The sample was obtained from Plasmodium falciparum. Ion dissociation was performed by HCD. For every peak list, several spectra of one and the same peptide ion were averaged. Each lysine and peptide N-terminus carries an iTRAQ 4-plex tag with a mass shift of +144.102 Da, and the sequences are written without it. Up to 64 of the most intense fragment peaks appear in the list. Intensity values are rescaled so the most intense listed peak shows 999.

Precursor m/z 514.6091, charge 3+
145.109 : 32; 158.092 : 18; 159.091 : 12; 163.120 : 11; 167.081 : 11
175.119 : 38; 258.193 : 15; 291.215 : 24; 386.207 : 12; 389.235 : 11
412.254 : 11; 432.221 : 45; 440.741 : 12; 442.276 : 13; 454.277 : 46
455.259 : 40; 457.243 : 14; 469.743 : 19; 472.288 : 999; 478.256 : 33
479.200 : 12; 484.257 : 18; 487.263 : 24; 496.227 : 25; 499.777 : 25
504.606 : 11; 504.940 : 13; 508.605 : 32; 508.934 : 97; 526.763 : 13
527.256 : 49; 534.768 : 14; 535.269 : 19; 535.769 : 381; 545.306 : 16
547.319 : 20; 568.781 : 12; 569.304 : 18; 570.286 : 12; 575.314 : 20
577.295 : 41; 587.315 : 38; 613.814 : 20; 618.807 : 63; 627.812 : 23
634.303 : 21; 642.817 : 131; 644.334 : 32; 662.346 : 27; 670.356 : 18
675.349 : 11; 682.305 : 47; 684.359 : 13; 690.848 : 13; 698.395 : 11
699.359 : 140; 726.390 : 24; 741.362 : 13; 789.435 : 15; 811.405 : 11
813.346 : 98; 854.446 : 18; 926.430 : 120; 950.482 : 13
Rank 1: LMWSHRDPSLR
Match probability: 0.99
Intensity explained: 75%; Order not shown by the fragments: H5-R6, P8-S9
What each peak is:
- 472.288: y4
- 535.769: b7^2+
- 642.817: y10^2+
- 508.934: p-17^3+
- 618.807: b9-18^2+
- 527.256: b7-17^2+
- 454.277: y4-18
- 577.295: y9^2+
- 455.259: y4-17
- 587.315: y5
- 175.119: y1
- 478.256: b6^2+
- 508.605: p-18^3+
- 644.334: b4-18
- 145.109: tag ion
- 662.346: b4
- 496.227: internal SHRD
- 726.390: y6-17
- 627.812: b9^2+
- 634.303: y10-17^2+
- 547.319: a3
- 575.314: b3
- 469.743: b6-17^2+
- 158.092: y1-17
- 484.257: y8^2+
- 569.304: y5-18
- 258.193: b1
- 950.482: y8-17
- 684.359: b10^2+
- 526.763: b7-18^2+
- 568.781: y9-17^2+
- 159.091: Imm-W
- 570.286: y5-17
- 440.741: y7^2+
- 389.235: b2
- 675.349: b10-18^2+